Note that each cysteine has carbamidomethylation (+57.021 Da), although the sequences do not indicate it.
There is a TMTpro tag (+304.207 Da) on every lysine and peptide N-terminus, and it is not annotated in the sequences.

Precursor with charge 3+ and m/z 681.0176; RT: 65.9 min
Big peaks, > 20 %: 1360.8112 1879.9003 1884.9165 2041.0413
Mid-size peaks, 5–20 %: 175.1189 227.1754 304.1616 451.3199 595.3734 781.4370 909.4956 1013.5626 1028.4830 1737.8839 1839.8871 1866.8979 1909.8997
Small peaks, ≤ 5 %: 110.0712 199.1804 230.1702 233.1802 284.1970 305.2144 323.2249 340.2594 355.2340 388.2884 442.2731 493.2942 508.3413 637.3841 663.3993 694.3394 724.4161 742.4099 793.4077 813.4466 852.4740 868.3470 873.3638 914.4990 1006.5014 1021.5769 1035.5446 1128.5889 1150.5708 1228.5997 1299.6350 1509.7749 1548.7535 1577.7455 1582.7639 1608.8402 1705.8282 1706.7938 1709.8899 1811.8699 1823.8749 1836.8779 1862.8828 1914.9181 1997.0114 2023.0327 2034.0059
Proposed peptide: STPTAEDVTAPLVEER with a sodium ion in place of a proton (+21.982 Da); the site is not settled
Conf.: 0.40
Assigned peaks:
2041.0413 → p
175.1189 → y1
304.1616 → y2
1013.5626 → y9
1737.8839 → b14
1028.4830 → b7
742.4099 → y6
305.2144 → tag ion
1548.7535 → y14
1509.7749 → b12
1299.6350 → b10
1608.8402 → b13
493.2942 → b2
1150.5708 → y10
914.4990 → y8
1228.5997 → b9
813.4466 → y7
1709.8899 → a14

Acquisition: Species: Rattus norvegicus. Recorded for this sample: material: hippocampus; time: young adult (8 weeks old at start); tmt mix: ethanol gavage and water gavage rats; fraction: 10. For digestion, trypsin was used. MS instrument: Q Exactive HF.